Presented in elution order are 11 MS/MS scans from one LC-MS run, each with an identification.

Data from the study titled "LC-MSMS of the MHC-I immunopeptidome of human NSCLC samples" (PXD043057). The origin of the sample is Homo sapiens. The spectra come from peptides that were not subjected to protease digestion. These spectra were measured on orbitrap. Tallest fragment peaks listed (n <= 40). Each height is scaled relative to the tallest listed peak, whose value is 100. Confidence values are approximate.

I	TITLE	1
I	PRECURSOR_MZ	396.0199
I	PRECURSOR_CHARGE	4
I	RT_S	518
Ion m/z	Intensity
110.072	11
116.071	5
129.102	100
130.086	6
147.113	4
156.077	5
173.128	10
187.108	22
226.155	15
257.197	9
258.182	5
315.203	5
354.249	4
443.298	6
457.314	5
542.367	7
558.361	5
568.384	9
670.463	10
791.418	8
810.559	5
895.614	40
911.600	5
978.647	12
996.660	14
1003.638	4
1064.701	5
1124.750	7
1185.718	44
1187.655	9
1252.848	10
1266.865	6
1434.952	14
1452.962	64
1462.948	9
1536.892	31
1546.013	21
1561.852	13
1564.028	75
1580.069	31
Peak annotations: 187.108: y2 | 315.203: y3 | 354.249: internal PKK | 443.298: y4 | 457.314: b4 | 542.367: y5 | 568.384: b5-NH3 | 670.463: y6 | 895.614: y8 | 911.600: b8 | 978.647: y9-H2O | 996.660: y9 | 1124.750: y10 | 1252.848: y11 | 1266.865: b11 | 1434.952: y13-H2O | 1452.962: y13
Proposed peptide: KSIKKTPKKVKKPA
Conf.: 99%
Bonds covered: 10 of 13
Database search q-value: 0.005

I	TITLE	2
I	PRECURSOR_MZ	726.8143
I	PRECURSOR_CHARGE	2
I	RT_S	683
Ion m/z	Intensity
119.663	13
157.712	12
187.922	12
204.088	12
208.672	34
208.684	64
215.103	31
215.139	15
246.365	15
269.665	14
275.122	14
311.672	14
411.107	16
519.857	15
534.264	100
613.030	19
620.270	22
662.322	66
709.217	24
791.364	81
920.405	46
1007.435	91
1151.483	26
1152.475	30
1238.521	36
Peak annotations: 215.103: b2 | 534.264: y6 | 662.322: y7 | 791.364: y8 | 920.405: y9 | 1007.435: y10 | 1151.483: y12 | 1238.521: y13
Proposed peptide: VDSGSSEEQGGSSRA
Conf.: 99%
Bonds covered: 7 of 14
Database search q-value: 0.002

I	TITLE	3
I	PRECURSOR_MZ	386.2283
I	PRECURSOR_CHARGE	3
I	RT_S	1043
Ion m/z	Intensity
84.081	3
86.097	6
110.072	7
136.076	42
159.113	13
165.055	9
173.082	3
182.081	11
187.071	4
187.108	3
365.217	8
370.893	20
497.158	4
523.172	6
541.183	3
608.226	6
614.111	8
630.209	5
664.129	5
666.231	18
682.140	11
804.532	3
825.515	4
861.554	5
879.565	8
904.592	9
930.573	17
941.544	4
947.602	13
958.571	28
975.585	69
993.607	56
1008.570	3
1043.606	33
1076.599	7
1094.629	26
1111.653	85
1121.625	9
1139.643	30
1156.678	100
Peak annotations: 84.081: imm K-NH3 | 86.097: imm L/I | 110.072: imm H | 136.076: imm Y | 182.081: y1 | 804.532: b6 | 861.554: b7 | 947.602: a8 | 958.571: b8-NH3 | 975.585: b8
Proposed peptide: HRLLRKGNY
Conf.: 90%
Bonds covered: 3 of 8
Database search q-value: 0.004

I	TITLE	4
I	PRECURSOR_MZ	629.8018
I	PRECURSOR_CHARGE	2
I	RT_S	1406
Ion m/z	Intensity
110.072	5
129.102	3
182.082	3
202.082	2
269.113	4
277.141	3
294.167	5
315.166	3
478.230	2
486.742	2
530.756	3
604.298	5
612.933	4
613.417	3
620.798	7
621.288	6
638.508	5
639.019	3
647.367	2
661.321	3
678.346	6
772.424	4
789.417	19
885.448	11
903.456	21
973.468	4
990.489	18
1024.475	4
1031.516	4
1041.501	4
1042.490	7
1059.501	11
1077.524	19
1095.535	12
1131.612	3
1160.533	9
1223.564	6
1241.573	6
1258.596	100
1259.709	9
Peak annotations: 110.072: imm H | 182.082: y1 | 202.082: internal NS | 269.113: y2 | 277.141: b2-NH3 | 294.167: b2 | 486.742: b8-H2O 2+ | 530.756: b9-NH3 2+ | 604.298: b4 | 620.798: precursor-H2O 2+ | 621.288: precursor-NH3 2+ | 661.321: b5 | 789.417: b6 | 885.448: b7-H2O | 903.456: b7 | 973.468: b8-NH3 | 990.489: b8 | 1077.524: b9 | 1258.596: precursor
Proposed peptide: HRFYGKNSSY
Conf.: 99%
Bonds covered: 7 of 9
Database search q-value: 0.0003

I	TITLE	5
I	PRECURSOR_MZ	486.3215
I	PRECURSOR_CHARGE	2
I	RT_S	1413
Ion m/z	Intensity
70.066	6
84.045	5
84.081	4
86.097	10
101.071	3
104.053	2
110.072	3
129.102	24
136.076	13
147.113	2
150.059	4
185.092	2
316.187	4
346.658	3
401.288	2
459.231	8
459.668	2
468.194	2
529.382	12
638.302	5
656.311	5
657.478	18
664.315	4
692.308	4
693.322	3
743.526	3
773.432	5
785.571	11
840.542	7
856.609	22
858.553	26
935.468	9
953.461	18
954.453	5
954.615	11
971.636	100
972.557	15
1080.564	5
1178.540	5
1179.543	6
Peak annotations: 84.081: imm K-NH3 | 86.097: imm L/I | 401.288: y3 | 529.382: y4 | 657.478: y5 | 785.571: y6 | 840.542: b7 | 856.609: y7 | 971.636: precursor
Proposed peptide: DAKKKLRL
Conf.: 99%
Bonds covered: 6 of 7
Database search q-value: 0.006

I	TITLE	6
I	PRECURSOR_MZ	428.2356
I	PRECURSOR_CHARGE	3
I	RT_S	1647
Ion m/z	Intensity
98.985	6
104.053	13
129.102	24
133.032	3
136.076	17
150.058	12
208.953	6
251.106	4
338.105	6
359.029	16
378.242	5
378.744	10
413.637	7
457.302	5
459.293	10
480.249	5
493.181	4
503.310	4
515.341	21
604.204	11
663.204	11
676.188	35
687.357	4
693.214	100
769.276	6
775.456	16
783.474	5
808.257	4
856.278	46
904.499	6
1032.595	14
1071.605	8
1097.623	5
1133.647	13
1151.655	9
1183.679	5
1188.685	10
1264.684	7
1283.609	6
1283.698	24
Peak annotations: 104.053: imm M | 150.058: y1 | 251.106: y2 | 480.249: y4 | 503.310: b4 | 687.357: b6-NH3 | 904.499: b8 | 1032.595: b9 | 1133.647: b10
Proposed peptide: ARFKSNVTKTM
Conf.: 90%
Bonds covered: 5 of 10
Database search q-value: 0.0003

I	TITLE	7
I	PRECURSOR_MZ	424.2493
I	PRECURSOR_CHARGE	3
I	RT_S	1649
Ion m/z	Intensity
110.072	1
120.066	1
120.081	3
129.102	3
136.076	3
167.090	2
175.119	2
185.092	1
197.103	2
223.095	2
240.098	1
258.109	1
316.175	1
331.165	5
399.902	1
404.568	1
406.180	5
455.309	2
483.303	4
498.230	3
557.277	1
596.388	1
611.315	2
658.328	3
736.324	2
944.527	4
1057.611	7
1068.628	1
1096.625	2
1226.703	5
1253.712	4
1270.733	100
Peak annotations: 175.119: y1 | 197.103: b2-NH3 | 455.309: a5 | 483.303: b5 | 557.277: y4-NH3 | 596.388: b6 | 658.328: y5-NH3 | 944.527: y8 | 1057.611: y9 | 1068.628: a10 | 1096.625: b10 | 1270.733: precursor
Proposed peptide: GRIGVITNRER
Conf.: 90%
Bonds covered: 5 of 10
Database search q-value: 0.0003

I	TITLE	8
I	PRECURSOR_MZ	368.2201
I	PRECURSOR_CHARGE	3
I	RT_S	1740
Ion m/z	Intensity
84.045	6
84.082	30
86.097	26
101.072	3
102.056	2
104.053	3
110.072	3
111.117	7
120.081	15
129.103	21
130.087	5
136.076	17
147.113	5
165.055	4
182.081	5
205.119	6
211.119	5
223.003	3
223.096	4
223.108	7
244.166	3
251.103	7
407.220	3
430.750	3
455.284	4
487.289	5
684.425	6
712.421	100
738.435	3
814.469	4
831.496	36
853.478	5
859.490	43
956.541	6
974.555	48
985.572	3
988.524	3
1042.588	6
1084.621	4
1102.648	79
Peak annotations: 84.045: imm Q-NH3 | 84.082: imm K-NH3 | 86.097: imm L/I | 101.072: imm Q | 120.081: imm F | 129.103: y1-H2O | 130.087: y1-NH3 | 147.113: y1 | 211.119: b2-NH3 | 244.166: y2 | 684.425: a6 | 712.421: b6 | 831.496: a7 | 859.490: b7 | 956.541: b8 | 1102.648: precursor
Proposed peptide: ARLSQRFPK
Conf.: 85%
Bonds covered: 3 of 8
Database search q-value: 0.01

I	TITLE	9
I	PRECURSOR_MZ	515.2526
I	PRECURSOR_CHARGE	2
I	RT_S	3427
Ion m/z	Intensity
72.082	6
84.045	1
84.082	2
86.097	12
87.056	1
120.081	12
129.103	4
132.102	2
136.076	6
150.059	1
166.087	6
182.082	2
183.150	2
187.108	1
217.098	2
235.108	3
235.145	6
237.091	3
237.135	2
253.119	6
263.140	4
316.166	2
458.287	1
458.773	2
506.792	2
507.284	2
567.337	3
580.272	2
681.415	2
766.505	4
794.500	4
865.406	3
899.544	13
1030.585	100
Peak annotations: 84.082: imm K-NH3 | 86.097: imm L/I | 87.056: imm N | 120.081: imm F | 136.076: imm Y | 166.087: y1 | 580.272: b5
Proposed peptide: KYSSNLGNF
Conf.: 90%
Bonds covered: 2 of 8
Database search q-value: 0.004

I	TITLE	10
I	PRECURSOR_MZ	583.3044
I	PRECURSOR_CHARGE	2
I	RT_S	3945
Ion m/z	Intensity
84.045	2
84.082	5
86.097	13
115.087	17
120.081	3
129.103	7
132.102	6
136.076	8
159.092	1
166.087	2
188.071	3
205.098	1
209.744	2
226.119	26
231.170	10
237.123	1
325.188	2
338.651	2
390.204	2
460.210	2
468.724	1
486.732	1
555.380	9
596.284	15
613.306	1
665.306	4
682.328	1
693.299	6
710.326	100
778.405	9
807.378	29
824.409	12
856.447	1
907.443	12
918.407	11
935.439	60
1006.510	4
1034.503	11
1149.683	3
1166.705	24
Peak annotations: 84.045: imm E-H2O | 86.097: imm L/I | 120.081: imm F | 132.102: y1 | 136.076: imm Y | 226.119: internal PQ | 231.170: y2 | 325.188: internal PQV | 596.284: b4 | 682.328: a5 | 693.299: b5-NH3 | 710.326: b5 | 807.378: b6 | 907.443: a7 | 918.407: b7-NH3 | 935.439: b7 | 1006.510: a8 | 1034.503: b8
Proposed peptide: RYFENPQVI
Conf.: 99%
Bonds covered: 5 of 8
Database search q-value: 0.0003

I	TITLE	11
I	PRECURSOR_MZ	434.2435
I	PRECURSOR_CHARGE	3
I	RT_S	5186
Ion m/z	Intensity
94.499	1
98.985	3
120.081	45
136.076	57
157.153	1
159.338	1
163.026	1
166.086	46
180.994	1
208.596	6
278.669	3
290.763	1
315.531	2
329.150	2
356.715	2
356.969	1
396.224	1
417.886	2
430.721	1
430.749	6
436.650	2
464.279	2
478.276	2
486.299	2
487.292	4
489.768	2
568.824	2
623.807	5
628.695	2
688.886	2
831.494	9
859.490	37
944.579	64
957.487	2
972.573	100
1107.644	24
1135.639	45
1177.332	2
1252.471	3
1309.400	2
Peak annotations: 120.081: imm F | 136.076: imm Y | 166.086: y1 | 278.669: b4 2+ | 329.150: y2 | 356.715: b6 2+ | 478.276: b8-NH3 2+ | 831.494: a7 | 859.490: b7 | 944.579: a8 | 972.573: b8 | 1107.644: a9 | 1135.639: b9
Proposed peptide: RRKDGVFLYF
Conf.: 99%
Bonds covered: 5 of 9
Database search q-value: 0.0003